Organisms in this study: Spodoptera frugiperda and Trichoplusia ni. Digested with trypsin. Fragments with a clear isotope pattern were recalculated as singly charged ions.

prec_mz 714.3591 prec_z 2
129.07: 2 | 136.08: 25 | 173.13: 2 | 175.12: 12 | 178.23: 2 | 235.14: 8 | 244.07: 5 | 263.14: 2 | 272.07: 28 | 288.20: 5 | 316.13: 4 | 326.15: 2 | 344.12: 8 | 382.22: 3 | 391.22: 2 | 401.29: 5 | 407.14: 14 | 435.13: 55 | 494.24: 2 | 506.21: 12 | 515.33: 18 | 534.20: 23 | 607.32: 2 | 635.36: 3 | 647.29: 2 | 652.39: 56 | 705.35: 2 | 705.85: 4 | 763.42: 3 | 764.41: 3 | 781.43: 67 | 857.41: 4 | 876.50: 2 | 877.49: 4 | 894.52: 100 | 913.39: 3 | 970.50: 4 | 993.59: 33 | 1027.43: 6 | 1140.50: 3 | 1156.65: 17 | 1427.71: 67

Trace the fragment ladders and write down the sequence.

The neutral mass of the precursor (m/z 714.3591, 2+) is 1426.704 Da.

Stepping through the y ions from the C-terminus, beginning from water plus a proton (19.018):
y1 175.12: +156.10 = R
y2 288.20: +113.08 = L/I
y3 401.29: +113.09 = L/I
y4 515.33: +114.04 = N
y5 652.39: +137.06 = H
y6 781.43: +129.04 = E
y7 894.52: +113.09 = L/I
y8 993.59: +99.07 = V
y9 1156.65: +163.06 = Y
From: last y ion; to: whole peptide (MH+); difference: 271.06 = an unresolved gap

b ladder (N-terminus first), start = proton (1.007):
b 272.07: +271.06 = an unresolved gap
b 435.13: +163.06 = Y
b 534.20: +99.07 = V
b 647.29: +113.09 = L/I
b 913.39: +266.10 = a mass that would fit E + H
b 1027.43: +114.04 = N
(MH+ - H2O) less the final b ion: 382.27 = an unresolved gap

Together the steps give [gap 271.06]YVLEHNLLR, with each open stretch written as its mass. Mass does not tell L from I, so L stands for either.

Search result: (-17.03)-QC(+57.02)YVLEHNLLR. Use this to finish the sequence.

271.06 = (-17.03)-QC(+57.02) (calculated 271.063)
The peptide's calculated mass is 1426.703 Da.

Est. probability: 0.99
Annotated peaks:
- Y immonium, 136.08
- y1, 175.12
- YV-CO internal, 235.14
- a2, 244.07
- YV internal, 263.14
- b2, 272.07
- y2, 288.20
- y6-H2O++, 382.22
- y6++, 391.22
- y3, 401.29
- a3, 407.14
- b3, 435.13
- LEHN internal, 494.24
- a4, 506.21
- y4, 515.33
- b4, 534.20
- y5-NH3, 635.36
- b5, 647.29
- y5, 652.39
- p-H2O++, 705.35
- p-NH3++, 705.85
- y6-H2O, 763.42
- y6-NH3, 764.41
- y6, 781.43
- y7-H2O, 876.50
- y7-NH3, 877.49
- y7, 894.52
- b7, 913.39
- y8, 993.59
- b8, 1027.43
- y9, 1156.65
- p, 1427.71